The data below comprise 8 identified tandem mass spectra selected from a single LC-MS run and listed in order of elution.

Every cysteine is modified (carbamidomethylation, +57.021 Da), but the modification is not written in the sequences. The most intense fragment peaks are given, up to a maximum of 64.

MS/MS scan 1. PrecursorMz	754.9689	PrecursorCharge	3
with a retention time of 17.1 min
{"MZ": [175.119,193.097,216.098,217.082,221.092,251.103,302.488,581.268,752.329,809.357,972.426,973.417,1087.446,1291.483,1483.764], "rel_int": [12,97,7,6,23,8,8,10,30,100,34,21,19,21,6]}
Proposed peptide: GYGSEGHDSANTDYGGNYNER (90%)
Formula: C92H127N29O39
Explained intensity: 89%
Order not fixed by the main ion series: G1-Y2, G3-T12, G16-N17, Y18-E20
Ions assigned:
175.119: y1
581.268: y4
752.329: y6
809.357: y7
972.426: y8
1087.446: y9
221.092: b2
1291.483: b13
193.097: a2
216.098: internal NT
217.082: internal SE

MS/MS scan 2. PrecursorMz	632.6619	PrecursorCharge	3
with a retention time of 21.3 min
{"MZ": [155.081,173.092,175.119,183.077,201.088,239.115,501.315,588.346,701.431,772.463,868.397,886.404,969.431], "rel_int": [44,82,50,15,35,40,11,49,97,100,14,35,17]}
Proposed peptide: EASGNGVRDTHALSQVVR (90%)
Formula: C77H130N28O28
Explained intensity: 92%
Order not fixed by the main ion series: E1-A2, S3-D9, T10-H11, Q15-V17
Ions assigned:
175.119: y1
501.315: y4
588.346: y5
701.431: y6
772.463: y7
201.088: b2
886.404: b9
183.077: b2-H2O
868.397: b9-H2O
969.431: b10-H2O
173.092: a2
239.115: internal TH

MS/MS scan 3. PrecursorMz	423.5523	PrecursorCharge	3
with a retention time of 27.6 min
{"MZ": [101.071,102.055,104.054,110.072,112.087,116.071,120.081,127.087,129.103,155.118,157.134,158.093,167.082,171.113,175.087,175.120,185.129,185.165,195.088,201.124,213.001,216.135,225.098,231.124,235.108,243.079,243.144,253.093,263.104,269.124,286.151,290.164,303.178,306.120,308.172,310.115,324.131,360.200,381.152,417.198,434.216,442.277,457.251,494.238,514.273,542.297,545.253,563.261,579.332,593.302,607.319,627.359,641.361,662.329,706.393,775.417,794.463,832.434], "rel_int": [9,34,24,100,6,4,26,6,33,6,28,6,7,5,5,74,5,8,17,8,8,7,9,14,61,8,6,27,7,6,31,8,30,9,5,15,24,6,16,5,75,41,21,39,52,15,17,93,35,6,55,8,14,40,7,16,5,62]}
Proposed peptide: LADHGLVEMQR (99%)
Formula: C53H89N17O17S
Explained intensity: 67%
Order not fixed by the main ion series: L1-A2, D3-H4
Ions assigned:
175.120: y1
303.178: y2
434.216: y3
563.261: y4
662.329: y5
775.417: y6
832.434: y7
185.129: b2
494.238: b5
607.319: b6
706.393: b7
158.093: y1-NH3
286.151: y2-NH3
417.198: y3-NH3
545.253: y4-H2O
157.134: a2
171.113: internal GL
195.088: internal HG
225.098: internal DH-CO
253.093: internal DH
308.172: internal HGL
310.115: internal DHG
324.131: internal ADH
381.152: internal ADHG
101.071: immonium Q
102.055: immonium E
104.054: immonium M
110.072: immonium H
112.087: immonium R-NH3
Probably mixed in: KNDLAVLGPNAR, charge 3, m/z 423.24; its peaks: b2 243.144, y3 360.200, y4 457.251, y5 514.273, b5 542.297, y6 627.359, b6 641.361

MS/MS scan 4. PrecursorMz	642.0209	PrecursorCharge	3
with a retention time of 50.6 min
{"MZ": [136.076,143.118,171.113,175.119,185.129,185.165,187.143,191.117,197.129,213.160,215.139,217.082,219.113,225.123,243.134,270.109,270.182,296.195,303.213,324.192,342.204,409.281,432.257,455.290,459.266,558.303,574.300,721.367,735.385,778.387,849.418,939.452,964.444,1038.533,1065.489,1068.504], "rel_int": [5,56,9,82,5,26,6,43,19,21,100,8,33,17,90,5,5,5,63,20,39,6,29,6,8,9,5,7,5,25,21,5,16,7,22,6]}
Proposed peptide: ELVIVGIPGDREVDEKR (90%)
Formula: C83H142N24O28
Explained intensity: 69%
Order not fixed by the main ion series: E1-L2, V5-D14
Ions assigned:
175.119: y1
303.213: y2
432.257: y3
735.385: y13(2+)
243.134: b2
342.204: b3
455.290: b4
225.123: b2-H2O
324.192: b3-H2O
215.139: a2
143.118: internal GI-CO
171.113: internal GI
185.165: internal LV-CO
213.160: internal LV
270.109: internal PGD
270.182: internal IVG

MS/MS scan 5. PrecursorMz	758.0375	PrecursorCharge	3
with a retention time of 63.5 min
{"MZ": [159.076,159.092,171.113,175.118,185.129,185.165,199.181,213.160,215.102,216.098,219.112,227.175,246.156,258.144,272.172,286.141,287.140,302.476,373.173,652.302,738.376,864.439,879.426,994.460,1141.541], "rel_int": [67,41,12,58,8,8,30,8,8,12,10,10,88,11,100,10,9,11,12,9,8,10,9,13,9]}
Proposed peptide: SAVDATHDFLAEADRNAIEAR (90%)
Formula: C95H150N30O35
Explained intensity: 51%
Order not fixed by the main ion series: S1-A2, A5-T6, H7-D8, F9-E19
Ions assigned:
175.118: y1
246.156: y2
738.376: y13(2+)
864.439: y15(2+)
159.076: b2
258.144: b3
373.173: b4
171.113: internal AV
185.129: internal LA
215.102: internal VD
286.141: internal AVD

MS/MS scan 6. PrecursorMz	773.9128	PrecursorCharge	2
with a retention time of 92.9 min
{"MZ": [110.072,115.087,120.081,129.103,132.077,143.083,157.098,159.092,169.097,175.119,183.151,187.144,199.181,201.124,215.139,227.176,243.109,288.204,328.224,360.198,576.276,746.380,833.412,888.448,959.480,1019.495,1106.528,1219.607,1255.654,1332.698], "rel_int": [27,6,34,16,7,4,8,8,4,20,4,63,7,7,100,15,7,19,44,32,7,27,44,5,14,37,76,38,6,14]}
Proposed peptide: TLLLSWSGITDQGR (99%)
Formula: C68H111N19O22
Explained intensity: 77%
Order not fixed by the main ion series: T1-L2, G8-I9, T10-D11, Q12-G13
Ions assigned:
175.119: y1
360.198: y3
576.276: y5
746.380: y7
833.412: y8
1019.495: y9
1106.528: y10
1219.607: y11
1332.698: y12
215.139: b2
328.224: b3
187.144: a2
199.181: internal LL-CO
201.124: internal LS
227.176: internal LL
159.092: immonium W

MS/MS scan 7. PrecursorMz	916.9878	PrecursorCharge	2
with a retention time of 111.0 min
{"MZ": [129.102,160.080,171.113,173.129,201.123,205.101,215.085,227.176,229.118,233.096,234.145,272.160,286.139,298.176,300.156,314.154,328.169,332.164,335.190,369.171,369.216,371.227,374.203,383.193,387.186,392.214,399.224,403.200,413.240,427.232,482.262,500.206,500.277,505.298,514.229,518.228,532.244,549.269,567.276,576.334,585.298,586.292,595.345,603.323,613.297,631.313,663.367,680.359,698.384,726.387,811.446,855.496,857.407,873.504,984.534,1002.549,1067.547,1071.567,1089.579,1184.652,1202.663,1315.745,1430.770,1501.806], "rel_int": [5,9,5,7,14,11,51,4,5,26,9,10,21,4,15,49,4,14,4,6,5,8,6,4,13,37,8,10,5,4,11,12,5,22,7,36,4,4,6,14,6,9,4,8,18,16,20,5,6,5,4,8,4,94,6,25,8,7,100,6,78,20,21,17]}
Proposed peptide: MTVADIISEPLSAIGTSK (99%)
Formula: C79H137N19O28S
Explained intensity: 86%
Order not fixed by the main ion series: M1-T2, P10-L11, S17-K18
Ions assigned:
234.145: y2
335.190: y3
392.214: y4
505.298: y5
576.334: y6
663.367: y7
873.504: y9
1002.549: y10
1089.579: y11
1202.663: y12
1315.745: y13
1430.770: y14
1501.806: y15
233.096: b2
332.164: b3
403.200: b4
518.228: b5
631.313: b6
129.102: y1-H2O
374.203: y4-H2O
855.496: y9-H2O
984.534: y10-H2O
1071.567: y11-H2O
1184.652: y12-H2O
215.085: b2-H2O
314.154: b3-H2O
613.297: b6-H2O
726.387: b7-H2O
205.101: a2
171.113: internal VA
173.129: internal TV-CO
201.123: internal TV
227.176: internal II
229.118: internal DI
272.160: internal TVA
286.139: internal VAD
298.176: internal PLS
300.156: internal ADI
369.216: internal PLSA
387.186: internal TVAD
399.224: internal VADI
413.240: internal ADII

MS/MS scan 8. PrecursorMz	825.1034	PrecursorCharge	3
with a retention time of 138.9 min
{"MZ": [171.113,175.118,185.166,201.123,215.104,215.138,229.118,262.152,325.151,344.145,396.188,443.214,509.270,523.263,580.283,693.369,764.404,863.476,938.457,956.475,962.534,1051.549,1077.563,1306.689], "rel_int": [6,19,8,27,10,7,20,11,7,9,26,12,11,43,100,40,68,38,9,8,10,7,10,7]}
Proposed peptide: EVGGALADAATLVDLDVVAIGGGFSR (90%)
Formula: C108H177N29O37
Explained intensity: 97%
Order not fixed by the main ion series: E1-V2, G3-T11, L12-L15, G22-F24
Ions assigned:
175.118: y1
262.152: y2
523.263: y5
580.283: y6
693.369: y7
764.404: y8
863.476: y9
962.534: y10
1077.563: y11
229.118: b2
956.475: b11
325.151: b4-H2O
396.188: b5-H2O
509.270: b6-H2O
938.457: b11-H2O
1051.549: b12-H2O
201.123: a2
171.113: internal VA
215.104: internal VD
215.138: internal TL
344.145: internal DLD
443.214: internal VDLD

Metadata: The origin of the sample is Microbacterium sp. Recorded for this sample: strain: HG3. The digest was prepared with trypsin. Measurements were performed with Q Exactive HF as the instrument.